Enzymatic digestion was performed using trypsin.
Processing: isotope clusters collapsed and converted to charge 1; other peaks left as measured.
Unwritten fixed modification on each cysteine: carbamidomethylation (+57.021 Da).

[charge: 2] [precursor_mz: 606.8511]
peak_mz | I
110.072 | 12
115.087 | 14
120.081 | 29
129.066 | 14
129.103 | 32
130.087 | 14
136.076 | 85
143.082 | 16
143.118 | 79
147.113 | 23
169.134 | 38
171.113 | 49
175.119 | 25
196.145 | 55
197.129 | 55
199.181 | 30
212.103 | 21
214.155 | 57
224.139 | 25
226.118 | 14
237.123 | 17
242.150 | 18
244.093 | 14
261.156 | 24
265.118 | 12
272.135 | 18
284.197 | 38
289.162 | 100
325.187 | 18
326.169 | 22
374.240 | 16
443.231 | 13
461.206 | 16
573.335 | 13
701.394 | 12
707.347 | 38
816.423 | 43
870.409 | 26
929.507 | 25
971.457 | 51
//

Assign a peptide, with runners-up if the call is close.
GILLDQAQLNK (99%)

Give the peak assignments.
129.103: y1-18, 130.087: y1-17, 143.118: a2, 147.113: y1, 171.113: b2, 261.156: y2, 284.197: b3, 374.240: y3, 573.335: y5, 701.394: y6, 816.423: y7, 929.507: y8